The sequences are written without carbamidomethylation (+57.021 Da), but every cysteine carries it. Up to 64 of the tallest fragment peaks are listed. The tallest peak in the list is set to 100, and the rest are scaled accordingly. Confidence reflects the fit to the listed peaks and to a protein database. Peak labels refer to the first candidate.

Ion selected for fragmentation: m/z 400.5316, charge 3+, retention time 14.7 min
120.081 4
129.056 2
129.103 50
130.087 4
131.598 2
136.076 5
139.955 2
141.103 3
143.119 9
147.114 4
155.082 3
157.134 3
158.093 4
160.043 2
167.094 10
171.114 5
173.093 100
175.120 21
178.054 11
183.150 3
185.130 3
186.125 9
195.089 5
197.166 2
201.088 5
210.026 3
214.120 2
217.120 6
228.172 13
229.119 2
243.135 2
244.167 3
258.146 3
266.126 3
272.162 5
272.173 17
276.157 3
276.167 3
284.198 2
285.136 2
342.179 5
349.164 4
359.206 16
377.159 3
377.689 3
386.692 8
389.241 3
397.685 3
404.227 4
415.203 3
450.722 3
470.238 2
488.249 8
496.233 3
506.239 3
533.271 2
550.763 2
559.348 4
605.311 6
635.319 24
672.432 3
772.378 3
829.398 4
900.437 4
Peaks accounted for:
F immonium 120.08
a2 143.12
y1-NH3 158.09
b2 171.11
y1 175.12
internal AGH 266.13
a3 272.16
y3-NH3 342.18
y3 359.21
y6-H2O++ 377.69
y6++ 386.69
y7++ 415.20
y8++ 450.72
y4-H2O 470.24
y4 488.25
y9-H2O++ 506.24
y10++ 550.76
y5 635.32
y6 772.38
y7 829.40
y8 900.44
Match: VAEAGHFEPSR (confident, 98%)
Theoretical neutral mass: 1198.5731 Da | Mass error: -0.1 ppm | Bonds covered: 9 of 10 | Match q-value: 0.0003 | Observed mass: 1198.573 Da | Peptide ends: one end was not made by the enzyme | Residues whose order the peaks leave open: P9-S10

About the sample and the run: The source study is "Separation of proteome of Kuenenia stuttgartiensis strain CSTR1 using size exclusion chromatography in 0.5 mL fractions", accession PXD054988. The sample under study is from Candidatus Kuenenia stuttgartensis. The sample: run type: fraction series; strain: CSTR1; material: cell extract; extract: size exclusion fraction F17 (0.5 mL); fraction: F17. Cleaved with trypsin. Setup: Orbitrap Fusion, HCD.